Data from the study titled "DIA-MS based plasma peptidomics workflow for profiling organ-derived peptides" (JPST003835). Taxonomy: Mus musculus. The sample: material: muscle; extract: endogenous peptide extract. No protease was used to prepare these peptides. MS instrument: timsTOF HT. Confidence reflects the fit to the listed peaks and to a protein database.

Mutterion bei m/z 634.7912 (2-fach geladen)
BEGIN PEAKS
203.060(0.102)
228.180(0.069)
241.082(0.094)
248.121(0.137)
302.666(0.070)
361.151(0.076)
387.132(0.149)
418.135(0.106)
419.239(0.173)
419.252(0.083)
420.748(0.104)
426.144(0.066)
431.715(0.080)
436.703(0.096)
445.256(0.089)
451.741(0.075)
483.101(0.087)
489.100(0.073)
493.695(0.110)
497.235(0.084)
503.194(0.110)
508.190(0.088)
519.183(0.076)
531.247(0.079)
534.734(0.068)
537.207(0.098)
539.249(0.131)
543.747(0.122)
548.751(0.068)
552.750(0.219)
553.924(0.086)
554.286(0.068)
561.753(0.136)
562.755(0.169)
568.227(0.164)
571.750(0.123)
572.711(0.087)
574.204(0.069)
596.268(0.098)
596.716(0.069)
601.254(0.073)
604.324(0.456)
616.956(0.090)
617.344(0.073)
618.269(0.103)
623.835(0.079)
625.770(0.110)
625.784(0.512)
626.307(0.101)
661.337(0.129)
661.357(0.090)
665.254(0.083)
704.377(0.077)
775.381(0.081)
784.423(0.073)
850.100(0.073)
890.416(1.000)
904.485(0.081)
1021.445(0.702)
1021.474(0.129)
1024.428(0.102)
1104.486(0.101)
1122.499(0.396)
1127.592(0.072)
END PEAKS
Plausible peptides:
1. RVYGQGGGDMTQ 99%
Modifications: none
Cleavages seen: 7 of 11
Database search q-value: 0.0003
Stretches of unproven order: R1-Y3, G4-Q5
Annotation: a(2) (228.180), y(2) (248.121), y(3)-H2O (361.151), b(3) (419.239), b(9)-H2O++ (436.703), b(11)-H2O++ (552.750), b(11)++ (561.753), b(5) (604.324), precursor-H2O++ (625.784), b(6) (661.337), y(7) (665.254), b(8) (775.381), b(9) (890.416), b(10) (1021.445), b(11)-H2O (1104.486), b(11) (1122.499)